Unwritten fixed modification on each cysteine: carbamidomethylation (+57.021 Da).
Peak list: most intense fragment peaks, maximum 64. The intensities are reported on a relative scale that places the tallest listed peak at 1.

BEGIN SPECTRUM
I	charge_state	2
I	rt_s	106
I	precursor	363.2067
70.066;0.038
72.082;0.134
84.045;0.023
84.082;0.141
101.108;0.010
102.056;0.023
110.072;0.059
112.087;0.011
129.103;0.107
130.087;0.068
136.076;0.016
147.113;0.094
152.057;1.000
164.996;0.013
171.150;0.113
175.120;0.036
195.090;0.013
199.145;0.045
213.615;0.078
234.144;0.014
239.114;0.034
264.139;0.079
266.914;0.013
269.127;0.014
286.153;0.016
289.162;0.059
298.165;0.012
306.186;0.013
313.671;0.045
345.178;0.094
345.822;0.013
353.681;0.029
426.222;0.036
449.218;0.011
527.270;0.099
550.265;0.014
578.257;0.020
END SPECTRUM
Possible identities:
- VVTHGGR, very high, 98%
Modified residues: none
Molecular formula: C30H52N12O9
Precursor mass error: +1.1 ppm
Intensity explained: 30%
Backbone bonds with an ion: 5 of 6
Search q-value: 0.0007
Source protein: Trifunctional purine biosynthetic protein adenosine-3 (GART, P22102)
Residues: 379-385
Organism: Homo sapiens
Residues whose order the peaks leave open: none
Interpreted peaks:
- 72.082: Imm-V
- 171.150: a2
- 527.270: y5
- 264.139: y5^2
- 213.615: y4^2
- 110.072: Imm-H
- 289.162: y3
- 199.145: b2
- 313.671: y6^2
- 175.120: y1
- 426.222: y4
- 112.087: Imm-R-NH3

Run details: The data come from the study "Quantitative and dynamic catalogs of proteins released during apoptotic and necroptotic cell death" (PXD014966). Organism of origin: Homo sapiens. Experimental condition: treatment: vehicle (DMSO); time: 7 h; method: label-free. enzyme=trypsin. Fragmentation mode: HCD.